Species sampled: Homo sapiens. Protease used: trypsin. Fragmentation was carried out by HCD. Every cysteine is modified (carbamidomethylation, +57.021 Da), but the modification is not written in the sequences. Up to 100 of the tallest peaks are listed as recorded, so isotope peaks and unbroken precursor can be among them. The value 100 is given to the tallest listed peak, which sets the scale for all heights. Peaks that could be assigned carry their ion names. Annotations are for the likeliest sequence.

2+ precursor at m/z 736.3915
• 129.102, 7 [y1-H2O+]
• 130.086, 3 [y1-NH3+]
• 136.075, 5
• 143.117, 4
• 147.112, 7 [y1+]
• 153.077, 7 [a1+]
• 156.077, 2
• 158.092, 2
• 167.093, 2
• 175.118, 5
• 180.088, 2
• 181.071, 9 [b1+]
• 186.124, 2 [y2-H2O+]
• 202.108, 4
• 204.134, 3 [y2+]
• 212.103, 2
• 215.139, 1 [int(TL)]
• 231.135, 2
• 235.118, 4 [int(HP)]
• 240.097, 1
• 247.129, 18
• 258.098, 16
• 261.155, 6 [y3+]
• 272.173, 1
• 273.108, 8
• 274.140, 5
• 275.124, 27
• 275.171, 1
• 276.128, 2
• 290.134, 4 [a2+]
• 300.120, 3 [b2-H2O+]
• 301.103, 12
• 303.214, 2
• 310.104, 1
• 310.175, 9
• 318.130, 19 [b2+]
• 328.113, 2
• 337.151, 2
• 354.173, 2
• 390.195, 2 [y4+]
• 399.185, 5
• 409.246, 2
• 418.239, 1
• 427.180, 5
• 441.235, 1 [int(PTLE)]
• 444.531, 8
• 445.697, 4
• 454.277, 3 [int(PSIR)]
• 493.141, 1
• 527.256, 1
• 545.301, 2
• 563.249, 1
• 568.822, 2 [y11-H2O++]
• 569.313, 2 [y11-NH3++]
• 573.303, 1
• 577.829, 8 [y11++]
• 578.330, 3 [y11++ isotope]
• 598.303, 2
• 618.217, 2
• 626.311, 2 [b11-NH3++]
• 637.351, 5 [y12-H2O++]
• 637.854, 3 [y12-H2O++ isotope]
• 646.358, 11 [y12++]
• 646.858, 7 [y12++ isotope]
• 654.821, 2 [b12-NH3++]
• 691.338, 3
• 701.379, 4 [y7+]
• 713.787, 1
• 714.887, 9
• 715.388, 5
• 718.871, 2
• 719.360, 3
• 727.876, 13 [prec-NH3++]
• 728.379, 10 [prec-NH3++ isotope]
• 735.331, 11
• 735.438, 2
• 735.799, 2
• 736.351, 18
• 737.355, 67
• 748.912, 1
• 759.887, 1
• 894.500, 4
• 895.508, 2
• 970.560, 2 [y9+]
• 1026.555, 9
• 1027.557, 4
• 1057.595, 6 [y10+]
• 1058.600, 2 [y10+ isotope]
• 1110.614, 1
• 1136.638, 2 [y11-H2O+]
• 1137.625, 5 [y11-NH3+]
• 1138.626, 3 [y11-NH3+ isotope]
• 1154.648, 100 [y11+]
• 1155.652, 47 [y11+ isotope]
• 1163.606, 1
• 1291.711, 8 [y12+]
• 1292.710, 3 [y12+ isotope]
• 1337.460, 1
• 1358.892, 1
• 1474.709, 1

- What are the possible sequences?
  1. (+43.01)-HHPSIRPTLEGGK - very high

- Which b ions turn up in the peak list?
  b1 and b2.

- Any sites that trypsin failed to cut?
  No site was missed.

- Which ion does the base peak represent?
  m/z 1154.648, ion y11+, the last 11 residues (PSIRPTLEGGK), charge 1+.